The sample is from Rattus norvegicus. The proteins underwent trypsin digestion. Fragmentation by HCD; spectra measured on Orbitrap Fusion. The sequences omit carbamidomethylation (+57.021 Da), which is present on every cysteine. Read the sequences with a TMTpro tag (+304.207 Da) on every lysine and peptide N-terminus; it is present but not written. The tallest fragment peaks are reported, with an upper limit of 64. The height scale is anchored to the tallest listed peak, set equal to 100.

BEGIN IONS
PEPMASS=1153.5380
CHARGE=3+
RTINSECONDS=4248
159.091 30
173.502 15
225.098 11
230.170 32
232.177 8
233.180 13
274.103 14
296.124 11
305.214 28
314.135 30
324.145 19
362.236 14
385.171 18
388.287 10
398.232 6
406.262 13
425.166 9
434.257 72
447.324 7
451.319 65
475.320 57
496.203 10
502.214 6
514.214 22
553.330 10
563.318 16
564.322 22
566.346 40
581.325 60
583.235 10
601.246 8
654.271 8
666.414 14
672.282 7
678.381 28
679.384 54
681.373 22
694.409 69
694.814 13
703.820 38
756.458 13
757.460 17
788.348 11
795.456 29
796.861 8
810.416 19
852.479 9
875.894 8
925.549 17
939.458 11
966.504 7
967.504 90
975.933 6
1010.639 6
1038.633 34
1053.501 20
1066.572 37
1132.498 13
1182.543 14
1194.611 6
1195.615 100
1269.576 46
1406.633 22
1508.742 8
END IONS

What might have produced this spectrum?
  EFITGDVEPTDAESAWHSENEEDDK: 99%

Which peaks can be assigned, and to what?
y1+: 451.319
y2+: 566.346
y3+: 681.373
y4+: 810.416
y5+: 939.458
y6+: 1053.501
y7+: 1182.543
y8+: 1269.576
y9+: 1406.633
y9++: 703.820
y10++: 796.861
y12++: 875.894
y14++: 975.933
y17++: 1132.498
b1+: 434.257
b2+: 581.325
b3+: 694.409
b4+: 795.456
b5+: 852.479
b6+: 967.504
b7+: 1066.572
b8+: 1195.615
b11+: 1508.742
y9-H2O++: 694.814
y10-NH3++: 788.348
b2-H2O+: 563.318
a1+: 406.262
a2+: 553.330
a3+: 666.414
int HS: 225.098
int TGD: 274.103
int PTD-H2O: 296.124
int PTD: 314.135
int WH: 324.145
int PTDA: 385.171
int PTDAE: 514.214
int PTDAES: 601.246
imm(W): 159.091
intact tag: 305.214

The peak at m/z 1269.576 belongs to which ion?
The ion observed at m/z 1269.576 is y8+. It represents the last 8 residues (SENEEDDK), charge 1+.

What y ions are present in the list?
y1, y2, y3, y4, y5, y6, y7, y8, y9, y10, y12, y14 and y17.